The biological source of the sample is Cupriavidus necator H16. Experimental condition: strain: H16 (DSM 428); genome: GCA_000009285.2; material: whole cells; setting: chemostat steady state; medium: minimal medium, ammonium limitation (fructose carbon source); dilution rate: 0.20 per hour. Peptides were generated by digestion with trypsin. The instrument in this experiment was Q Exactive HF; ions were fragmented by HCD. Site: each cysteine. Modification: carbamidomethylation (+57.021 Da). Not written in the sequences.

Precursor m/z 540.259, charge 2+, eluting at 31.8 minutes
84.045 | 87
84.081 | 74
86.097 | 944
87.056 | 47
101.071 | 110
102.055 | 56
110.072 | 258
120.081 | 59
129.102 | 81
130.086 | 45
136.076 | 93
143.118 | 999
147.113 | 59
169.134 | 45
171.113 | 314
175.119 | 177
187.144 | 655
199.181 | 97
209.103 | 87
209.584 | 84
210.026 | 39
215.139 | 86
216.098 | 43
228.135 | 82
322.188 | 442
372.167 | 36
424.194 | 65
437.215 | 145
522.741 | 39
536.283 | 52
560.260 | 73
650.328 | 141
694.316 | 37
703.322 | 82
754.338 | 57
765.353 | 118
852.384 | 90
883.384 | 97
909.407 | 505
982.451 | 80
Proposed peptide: GLGSDNVDFR - high, 99%
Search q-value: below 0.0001 | Source protein: NADH-quinone oxidoreductase (nuoG, Q0KCS4) | Taxon: Cupriavidus necator | Neutral mass: 1078.503 Da | Residues whose order the peaks leave open: G1-L2
Peak labels: 143.118 -> a2 | 86.097 -> L/I immonium | 909.407 -> y8 | 322.188 -> y2 | 171.113 -> b2 | 175.119 -> y1 | 437.215 -> y3 | 650.328 -> y5 | 765.353 -> y6 | 852.384 -> y7 | 228.135 -> b3 | 120.081 -> F immonium | 536.283 -> y4 | 87.056 -> N immonium